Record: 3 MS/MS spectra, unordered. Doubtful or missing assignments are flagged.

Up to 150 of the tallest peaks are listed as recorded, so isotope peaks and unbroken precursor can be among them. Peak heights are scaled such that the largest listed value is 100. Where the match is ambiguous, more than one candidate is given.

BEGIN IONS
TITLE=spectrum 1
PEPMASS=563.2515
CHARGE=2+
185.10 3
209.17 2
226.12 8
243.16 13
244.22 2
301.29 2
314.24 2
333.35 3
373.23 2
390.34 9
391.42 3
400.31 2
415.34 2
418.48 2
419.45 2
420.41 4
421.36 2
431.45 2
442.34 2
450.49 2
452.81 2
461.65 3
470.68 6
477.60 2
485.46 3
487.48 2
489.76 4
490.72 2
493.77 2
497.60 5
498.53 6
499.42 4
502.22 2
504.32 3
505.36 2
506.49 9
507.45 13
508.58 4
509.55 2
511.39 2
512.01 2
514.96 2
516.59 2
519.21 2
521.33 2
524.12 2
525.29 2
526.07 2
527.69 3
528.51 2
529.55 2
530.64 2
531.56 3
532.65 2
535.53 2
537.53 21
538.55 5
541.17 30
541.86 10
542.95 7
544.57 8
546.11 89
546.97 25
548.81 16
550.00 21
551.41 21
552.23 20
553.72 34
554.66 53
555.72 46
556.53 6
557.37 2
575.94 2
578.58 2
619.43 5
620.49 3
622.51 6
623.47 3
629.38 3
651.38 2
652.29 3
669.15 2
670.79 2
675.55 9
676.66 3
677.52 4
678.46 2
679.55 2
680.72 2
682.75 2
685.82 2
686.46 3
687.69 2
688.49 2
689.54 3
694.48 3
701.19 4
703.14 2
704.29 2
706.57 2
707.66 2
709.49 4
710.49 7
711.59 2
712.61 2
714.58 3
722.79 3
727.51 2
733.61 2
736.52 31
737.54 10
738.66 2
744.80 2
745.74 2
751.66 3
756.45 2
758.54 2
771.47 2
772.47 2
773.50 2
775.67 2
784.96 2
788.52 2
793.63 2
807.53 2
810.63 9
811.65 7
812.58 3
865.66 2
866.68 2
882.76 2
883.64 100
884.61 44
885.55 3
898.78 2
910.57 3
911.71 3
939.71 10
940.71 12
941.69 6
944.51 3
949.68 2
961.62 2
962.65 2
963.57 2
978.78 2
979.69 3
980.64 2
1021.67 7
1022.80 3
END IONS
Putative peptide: NQFNDSSWK (good, 95%)
PTMs: none; Mass error: -0.2 ppm; Explained intensity: 32%; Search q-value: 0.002
What each peak is:
m/z 243.16: b2
m/z 333.35: y2
m/z 390.34: b3
m/z 391.42: b3 iso1
m/z 420.41: y3
m/z 504.32: b4
m/z 506.49: y8++
m/z 507.45: y4
m/z 508.58: y4 iso1
m/z 554.66: prec-H2O++
m/z 619.43: b5
m/z 622.51: y5
m/z 623.47: y5 iso1
m/z 688.49: b6-H2O
m/z 736.52: y6
m/z 737.54: y6 iso1
m/z 883.64: y7
m/z 884.61: y7 iso1
m/z 961.62: b8-H2O

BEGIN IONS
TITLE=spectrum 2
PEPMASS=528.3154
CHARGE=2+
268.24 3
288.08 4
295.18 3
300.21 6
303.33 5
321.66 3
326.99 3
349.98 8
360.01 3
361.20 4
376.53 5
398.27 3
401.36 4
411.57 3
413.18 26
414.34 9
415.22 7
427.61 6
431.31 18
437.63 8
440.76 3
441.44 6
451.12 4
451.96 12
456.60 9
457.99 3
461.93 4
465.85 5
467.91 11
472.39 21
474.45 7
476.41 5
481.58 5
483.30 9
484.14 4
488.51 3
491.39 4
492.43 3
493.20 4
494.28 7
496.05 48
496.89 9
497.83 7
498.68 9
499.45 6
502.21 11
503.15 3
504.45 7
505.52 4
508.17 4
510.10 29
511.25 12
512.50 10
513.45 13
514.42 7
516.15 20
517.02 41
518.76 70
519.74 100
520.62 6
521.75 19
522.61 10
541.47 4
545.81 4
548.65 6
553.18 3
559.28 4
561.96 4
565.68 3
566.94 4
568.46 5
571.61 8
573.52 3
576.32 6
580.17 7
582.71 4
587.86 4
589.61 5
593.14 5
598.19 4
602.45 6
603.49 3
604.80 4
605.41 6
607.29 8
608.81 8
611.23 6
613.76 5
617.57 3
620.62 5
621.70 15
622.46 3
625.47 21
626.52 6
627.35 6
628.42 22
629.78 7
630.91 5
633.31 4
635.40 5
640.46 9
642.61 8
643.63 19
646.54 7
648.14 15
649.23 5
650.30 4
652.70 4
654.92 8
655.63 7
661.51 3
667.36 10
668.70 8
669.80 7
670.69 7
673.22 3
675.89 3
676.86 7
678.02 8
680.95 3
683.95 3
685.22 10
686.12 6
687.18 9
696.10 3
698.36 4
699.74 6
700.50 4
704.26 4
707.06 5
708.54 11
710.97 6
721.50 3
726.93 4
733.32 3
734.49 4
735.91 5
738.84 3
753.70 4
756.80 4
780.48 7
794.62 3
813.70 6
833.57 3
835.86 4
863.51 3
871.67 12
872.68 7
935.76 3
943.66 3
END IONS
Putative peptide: AIDLLVQQR (tentative, 45%)
What each peak is:
m/z 300.21: b3
m/z 303.33: y2
m/z 413.18: b4 or y3-H2O
m/z 431.31: y3
m/z 519.74: prec-H2O++
m/z 625.47: b6
m/z 643.63: y5
m/z 871.67: y7
m/z 872.68: y7 iso1

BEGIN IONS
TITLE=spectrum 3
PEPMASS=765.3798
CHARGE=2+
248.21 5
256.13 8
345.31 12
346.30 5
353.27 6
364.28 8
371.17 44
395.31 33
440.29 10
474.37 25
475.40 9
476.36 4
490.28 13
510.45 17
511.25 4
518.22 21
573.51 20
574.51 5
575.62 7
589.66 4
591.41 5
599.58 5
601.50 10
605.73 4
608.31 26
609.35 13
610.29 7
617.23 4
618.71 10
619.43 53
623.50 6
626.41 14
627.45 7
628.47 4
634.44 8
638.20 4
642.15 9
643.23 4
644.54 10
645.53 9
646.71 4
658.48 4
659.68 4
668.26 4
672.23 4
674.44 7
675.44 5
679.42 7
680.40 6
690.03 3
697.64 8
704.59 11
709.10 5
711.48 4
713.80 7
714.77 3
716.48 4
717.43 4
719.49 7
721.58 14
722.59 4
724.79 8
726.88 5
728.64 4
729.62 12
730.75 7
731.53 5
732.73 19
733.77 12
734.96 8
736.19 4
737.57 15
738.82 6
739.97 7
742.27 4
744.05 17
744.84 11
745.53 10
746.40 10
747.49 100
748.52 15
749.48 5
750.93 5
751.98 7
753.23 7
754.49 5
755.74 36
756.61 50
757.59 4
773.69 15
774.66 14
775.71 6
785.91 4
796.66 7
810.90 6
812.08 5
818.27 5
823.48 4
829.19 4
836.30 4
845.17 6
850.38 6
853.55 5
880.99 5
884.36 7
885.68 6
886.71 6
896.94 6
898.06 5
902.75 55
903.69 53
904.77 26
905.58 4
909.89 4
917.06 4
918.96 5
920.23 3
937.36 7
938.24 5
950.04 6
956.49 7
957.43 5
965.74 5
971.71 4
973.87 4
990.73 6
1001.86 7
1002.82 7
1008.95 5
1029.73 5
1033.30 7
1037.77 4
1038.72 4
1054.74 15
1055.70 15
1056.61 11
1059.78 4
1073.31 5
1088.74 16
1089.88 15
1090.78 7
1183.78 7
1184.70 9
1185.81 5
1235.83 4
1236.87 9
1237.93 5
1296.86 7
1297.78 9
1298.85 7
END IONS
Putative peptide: not identified

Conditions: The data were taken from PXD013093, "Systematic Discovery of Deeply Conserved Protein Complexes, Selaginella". Sample origin: Selaginella moellendorffii. The protease here was trypsin. Note that the instrument was Orbitrap Fusion Lumos. Fragments were measured at unit resolution, so match them within 0.5 m/z.